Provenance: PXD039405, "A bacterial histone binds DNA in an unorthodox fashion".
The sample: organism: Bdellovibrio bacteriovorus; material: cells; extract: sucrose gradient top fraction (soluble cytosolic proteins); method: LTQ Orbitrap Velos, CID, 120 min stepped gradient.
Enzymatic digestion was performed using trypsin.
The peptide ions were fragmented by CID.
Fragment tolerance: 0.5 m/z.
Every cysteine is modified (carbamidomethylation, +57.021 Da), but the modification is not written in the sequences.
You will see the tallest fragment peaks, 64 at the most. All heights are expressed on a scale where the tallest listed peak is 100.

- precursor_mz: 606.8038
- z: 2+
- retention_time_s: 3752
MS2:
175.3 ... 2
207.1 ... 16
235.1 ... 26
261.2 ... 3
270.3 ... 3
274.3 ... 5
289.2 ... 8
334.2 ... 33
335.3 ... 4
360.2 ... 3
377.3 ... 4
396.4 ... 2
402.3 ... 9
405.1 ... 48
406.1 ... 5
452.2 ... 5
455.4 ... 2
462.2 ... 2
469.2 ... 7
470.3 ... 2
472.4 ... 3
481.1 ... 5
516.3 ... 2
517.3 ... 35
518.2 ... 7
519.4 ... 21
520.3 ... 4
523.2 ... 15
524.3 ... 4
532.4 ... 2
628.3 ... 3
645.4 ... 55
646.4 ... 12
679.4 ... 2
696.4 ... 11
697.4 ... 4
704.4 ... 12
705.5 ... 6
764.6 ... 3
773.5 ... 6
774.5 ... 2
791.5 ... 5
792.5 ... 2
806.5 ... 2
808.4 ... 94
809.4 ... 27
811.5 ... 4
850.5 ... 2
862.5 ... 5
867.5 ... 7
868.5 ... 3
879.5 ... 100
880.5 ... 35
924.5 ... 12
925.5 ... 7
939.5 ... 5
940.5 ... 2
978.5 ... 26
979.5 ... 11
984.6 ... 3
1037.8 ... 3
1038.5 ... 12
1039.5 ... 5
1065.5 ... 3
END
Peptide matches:
* AYVAYQDQVR (confidence 99%)
Calculated monoisotopic mass: 1211.5935 Da
Precursor mass error: -0.4 ppm
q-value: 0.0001
Source protein: PilZ domain-containing protein (B9G79_16480, A0A1Z3NC90)
Location: 272-281
Stretches of unproven order: A1-Y2
Marked peaks: 879.5 y7, 808.4 y6, 645.4 y5, 405.1 y6++ or b4, 517.3 y4, 880.5 y7 13C, 334.2 b3, 809.4 y6 13C, 978.5 y8, 235.1 b2, 207.1 a2, 646.4 y5 13C, 1038.5 b9, 979.5 y8 13C, 696.4 b6, 402.3 y3, 518.2 y4 13C, 274.3 y2, 1039.5 b9 13C, 862.5 y7-NH3, 939.5 b8, 377.3 a4, 811.5 b7, 697.4 b6 13C, 628.3 y5-NH3, 940.5 b8 13C, 679.4 b6-NH3, 175.3 y1